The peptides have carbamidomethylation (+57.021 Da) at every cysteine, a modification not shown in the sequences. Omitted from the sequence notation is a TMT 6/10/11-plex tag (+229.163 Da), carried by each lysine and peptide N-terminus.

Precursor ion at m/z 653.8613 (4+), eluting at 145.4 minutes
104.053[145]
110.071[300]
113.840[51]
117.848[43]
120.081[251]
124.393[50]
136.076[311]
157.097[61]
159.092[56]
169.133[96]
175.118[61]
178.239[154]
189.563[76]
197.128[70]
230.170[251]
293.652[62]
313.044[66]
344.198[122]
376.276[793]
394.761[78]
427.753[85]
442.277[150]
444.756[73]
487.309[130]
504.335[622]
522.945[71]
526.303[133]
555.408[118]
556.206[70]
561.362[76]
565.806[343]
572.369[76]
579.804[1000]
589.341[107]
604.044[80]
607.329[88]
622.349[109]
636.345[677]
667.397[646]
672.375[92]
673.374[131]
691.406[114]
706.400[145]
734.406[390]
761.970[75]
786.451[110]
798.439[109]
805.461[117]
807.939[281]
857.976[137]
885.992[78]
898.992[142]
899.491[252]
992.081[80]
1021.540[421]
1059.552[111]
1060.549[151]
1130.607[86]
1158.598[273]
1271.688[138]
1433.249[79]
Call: DVYVVTDHIPVFVTMYQK 99%
Modified residues: only the fixed ones | Elemental formula: C117[13C]8H192N24[15N]2O32S | Theoretical neutral mass: 2611.4126 Da | Error: +1.3 ppm | Backbone bonds with an ion: 13 of 17 | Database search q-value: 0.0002 | Source protein: PKD domain-containing protein (GPNMB, A0ABI7XZD3) | Position in protein: 226-243 | Taxon: Felis catus | Observed mass: 2611.416 Da
Ion assignments: 104.053 [immonium M], 110.071 [immonium H], 120.081 [immonium F], 136.076 [immonium Y], 169.133 [int PV-CO], 197.128 [int PV], 230.170 [intact tag], 344.198 [int PVF], 376.276 [y1], 487.309 [y2-NH3], 504.335 [y2], 579.804 [b8(2+)], 607.329 [b3], 636.345 [b9(2+)], 667.397 [y3], 706.400 [b4], 734.406 [b11(2+)], 798.439 [y4], 805.461 [b5], 807.939 [b12(2+)], 898.992 [b14-H2O(2+)], 899.491 [y5], 1021.540 [b7], 1130.607 [a8], 1158.598 [b8], 1271.688 [b9]

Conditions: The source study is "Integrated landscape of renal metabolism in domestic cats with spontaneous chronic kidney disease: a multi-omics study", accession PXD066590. Sampled organism(s): Felis catus. Recorded for this sample: material: kidney medulla. Digestion enzyme: trypsin. Mass spectrometer: Orbitrap Fusion Lumos.